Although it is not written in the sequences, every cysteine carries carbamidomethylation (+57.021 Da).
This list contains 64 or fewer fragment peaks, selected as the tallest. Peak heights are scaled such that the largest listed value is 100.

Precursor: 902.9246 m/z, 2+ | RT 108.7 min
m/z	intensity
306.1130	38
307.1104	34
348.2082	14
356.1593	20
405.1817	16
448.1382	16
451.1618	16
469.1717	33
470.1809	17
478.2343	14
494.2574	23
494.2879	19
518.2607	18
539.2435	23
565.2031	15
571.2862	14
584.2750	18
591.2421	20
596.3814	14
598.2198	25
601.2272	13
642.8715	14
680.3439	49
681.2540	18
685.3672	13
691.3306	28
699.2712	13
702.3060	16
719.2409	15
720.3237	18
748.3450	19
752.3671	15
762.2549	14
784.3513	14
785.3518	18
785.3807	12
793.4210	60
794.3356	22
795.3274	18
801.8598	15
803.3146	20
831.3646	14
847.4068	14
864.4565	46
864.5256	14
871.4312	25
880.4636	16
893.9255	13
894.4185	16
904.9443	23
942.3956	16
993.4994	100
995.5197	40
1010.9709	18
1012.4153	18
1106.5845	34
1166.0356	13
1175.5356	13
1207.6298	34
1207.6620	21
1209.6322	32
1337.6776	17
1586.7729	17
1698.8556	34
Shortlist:
- M(ox)ASYETIEAIWAEFK	very high
Formula: C83H121N17O26S; Explained intensity: 43%; Protein match: Vitellogenin (LOC115192166, A0A674F724); Observed mass: 1803.835 Da
Annotation: b3 at 306.1130, b4-H2O at 451.1618, b4 at 469.1717, y4 at 494.2574, b5 at 598.2198, y5 at 680.3439, b6-H2O at 681.2540, b6 at 699.2712, b7-CH4SO at 748.3450, y13-NH3²⁺ at 785.3807, y6 at 793.4210, b7-H2O at 794.3356, y7 at 864.4565, p-H2O²⁺ at 893.9255, p-NH3²⁺ at 894.4185, y8 at 993.4994, b9 at 1012.4153, y9 at 1106.5845, y10 at 1207.6298, y13 at 1586.7729

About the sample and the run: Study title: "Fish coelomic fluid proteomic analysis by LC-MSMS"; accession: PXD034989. Protease used: trypsin. The mass spectrometer was timsTOF Pro.